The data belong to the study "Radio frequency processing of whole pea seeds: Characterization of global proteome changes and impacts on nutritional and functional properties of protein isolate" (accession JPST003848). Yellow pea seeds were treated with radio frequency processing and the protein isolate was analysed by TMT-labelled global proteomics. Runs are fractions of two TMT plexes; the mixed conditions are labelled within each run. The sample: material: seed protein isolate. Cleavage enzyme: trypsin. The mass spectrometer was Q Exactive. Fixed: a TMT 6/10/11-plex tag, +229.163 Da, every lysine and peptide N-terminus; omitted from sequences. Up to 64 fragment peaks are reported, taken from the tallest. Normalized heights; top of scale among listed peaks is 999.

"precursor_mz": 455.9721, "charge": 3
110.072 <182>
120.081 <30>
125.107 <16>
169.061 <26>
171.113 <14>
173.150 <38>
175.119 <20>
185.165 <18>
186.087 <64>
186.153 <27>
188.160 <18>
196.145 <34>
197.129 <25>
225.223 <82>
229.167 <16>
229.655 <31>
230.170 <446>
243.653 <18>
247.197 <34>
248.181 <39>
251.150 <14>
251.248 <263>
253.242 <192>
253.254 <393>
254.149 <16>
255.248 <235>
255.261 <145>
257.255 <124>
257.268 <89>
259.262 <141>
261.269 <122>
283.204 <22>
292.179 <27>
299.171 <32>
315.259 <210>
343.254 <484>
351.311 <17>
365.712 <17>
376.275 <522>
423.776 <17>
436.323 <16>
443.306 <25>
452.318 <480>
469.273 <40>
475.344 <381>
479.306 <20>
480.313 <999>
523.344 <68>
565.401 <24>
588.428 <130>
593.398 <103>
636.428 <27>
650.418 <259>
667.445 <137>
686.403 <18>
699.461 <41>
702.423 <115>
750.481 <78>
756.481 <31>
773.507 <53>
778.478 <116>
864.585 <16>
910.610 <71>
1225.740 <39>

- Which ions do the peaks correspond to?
  b(2) (480.313), y(1) (376.275), b(1) (343.254), a(2) (452.318), whole tag (230.170), y(2) (475.344), b(4) (650.418), a(1) (315.259), imm(H) (110.072), y(3) (588.428), b(5) (778.478), b(3) (593.398), a(5) (750.481), int. GQ (186.087), y(5) (773.507), y(4)-NH3 (699.461), int. IGQ (299.171), y(5)-NH3 (756.481), a(3) (565.401), int. HI (251.150), int. IG (171.113)

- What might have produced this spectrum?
  1. LHIGQLVK | very strong, 99%

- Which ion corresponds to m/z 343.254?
  The signal at m/z 343.254 is annotated b(1): the first residue (L), charge 1+.

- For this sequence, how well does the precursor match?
  Calculated m/z 455.9709 implies an error of +2.6 ppm.

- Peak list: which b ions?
  b1, b2, b3, b4 and b5.